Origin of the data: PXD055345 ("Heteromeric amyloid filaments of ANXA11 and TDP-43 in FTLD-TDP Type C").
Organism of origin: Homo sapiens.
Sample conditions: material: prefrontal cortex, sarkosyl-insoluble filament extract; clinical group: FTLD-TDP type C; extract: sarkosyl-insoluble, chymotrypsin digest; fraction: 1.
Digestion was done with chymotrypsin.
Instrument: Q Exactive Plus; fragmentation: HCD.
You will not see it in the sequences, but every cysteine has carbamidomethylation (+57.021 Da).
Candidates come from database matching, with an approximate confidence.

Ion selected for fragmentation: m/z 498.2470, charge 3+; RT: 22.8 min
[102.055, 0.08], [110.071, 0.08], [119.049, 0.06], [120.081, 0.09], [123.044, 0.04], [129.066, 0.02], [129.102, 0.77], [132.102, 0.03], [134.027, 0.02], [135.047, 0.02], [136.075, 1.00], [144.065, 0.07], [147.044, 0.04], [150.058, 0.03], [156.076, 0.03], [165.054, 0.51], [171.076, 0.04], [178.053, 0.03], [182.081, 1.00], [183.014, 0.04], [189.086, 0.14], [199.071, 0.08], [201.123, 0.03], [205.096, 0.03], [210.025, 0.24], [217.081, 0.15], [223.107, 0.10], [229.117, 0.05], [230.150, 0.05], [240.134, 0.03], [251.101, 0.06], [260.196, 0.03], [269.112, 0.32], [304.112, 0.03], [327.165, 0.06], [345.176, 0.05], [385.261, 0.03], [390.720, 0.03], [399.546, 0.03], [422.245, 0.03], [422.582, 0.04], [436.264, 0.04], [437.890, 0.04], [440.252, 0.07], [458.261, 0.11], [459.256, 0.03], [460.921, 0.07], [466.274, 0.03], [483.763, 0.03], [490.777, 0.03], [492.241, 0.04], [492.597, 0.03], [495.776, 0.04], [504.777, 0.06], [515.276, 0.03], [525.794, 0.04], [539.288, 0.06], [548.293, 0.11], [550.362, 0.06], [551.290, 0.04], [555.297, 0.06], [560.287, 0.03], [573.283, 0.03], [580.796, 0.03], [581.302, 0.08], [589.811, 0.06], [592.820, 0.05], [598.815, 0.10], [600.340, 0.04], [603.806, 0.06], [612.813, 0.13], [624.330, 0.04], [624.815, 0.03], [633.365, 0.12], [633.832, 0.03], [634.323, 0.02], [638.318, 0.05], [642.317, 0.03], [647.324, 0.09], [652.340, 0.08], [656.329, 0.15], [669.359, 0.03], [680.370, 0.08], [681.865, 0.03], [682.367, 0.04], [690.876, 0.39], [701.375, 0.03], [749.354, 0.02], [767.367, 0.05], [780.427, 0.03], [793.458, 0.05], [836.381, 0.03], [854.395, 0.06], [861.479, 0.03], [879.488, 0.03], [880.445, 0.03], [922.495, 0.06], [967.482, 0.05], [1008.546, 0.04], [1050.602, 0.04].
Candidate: DTKIGHKVESESY (almost certain, 99%)
Formula: C64H101N17O24; Share of listed intensity explained: 49%; Bond coverage: 11 of 12; Neutral mass: 1491.719 Da
Peak annotations: y(1) = 182.081, y(2) = 269.112, b(2) = 217.081, b(3) = 345.176, b(4) = 458.261, b(5) = 515.276, b(6) = 652.340, b(7) = 780.427, b(7)^2+ = 390.720, b(8)^2+ = 440.252, b(9) = 1008.546, b(9)^2+ = 504.777, b(10)^2+ = 548.293, b(11)^2+ = 612.813, b(12)^2+ = 656.329, y(2)-H2O = 251.101, b(2)-H2O = 199.071, b(3)-H2O = 327.165, b(6)-H2O = 634.323, b(9)-H2O^2+ = 495.776, b(10)-H2O^2+ = 539.288, b(11)-H2O^2+ = 603.806, b(12)-H2O^2+ = 647.324, a(2) = 189.086, precursor-H2O^3+ = 492.241, int(VE-CO) = 201.123, int(VE) = 229.117, int(TK) = 230.150, int(SES) = 304.112, int(KIGH) = 436.264, immonium E = 102.055, immonium H = 110.071, immonium Y = 136.075